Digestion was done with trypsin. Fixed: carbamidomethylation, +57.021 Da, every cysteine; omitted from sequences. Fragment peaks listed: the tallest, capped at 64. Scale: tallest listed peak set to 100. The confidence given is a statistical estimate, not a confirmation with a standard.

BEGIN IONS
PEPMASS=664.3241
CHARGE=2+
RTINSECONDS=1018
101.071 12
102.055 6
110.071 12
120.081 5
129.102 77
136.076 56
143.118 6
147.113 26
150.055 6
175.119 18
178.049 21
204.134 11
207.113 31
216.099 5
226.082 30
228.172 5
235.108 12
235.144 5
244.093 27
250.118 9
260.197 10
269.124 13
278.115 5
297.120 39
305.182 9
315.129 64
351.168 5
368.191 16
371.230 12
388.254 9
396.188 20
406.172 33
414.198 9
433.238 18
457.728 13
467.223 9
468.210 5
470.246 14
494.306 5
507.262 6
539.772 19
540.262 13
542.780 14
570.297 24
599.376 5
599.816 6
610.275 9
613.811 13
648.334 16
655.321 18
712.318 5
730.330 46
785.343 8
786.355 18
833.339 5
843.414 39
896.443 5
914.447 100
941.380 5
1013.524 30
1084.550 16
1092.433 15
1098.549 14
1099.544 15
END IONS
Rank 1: ENAVAICHGATGK, probability 99%
Modified residues: only the fixed ones; Molecular formula: C54H90N18O19S; Calculated monoisotopic mass: 1326.6350 Da; Precursor error: -1.0 ppm; Explained intensity: 59%; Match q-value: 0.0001; Order taken from the database: E1-N2, G9-A10
Explained peaks: 147.113 y1 +K; 204.134 y2 +G; 305.182 y3 +T; 433.238 y5 +GA; 570.297 y6 +H; 730.330 y7 +C; 843.414 y8 +I; 914.447 y9 +A; 457.728 y9++; 1013.524 y10 +V; 507.262 y10++; 1084.550 y11 +A; 542.780 y11++; 244.093 b2 +EN; 315.129 b3 +A; 414.198 b4 +V; 129.102 y1-H2O; 712.318 y7-H2O; 896.443 y9-H2O; 226.082 b2-H2O; 297.120 b3-H2O; 396.188 b4-H2O; 467.223 b5-H2O; 468.210 b5-NH3; 102.055 a1; 216.099 a2; 655.321 parent-H2O++; 110.071 immonium H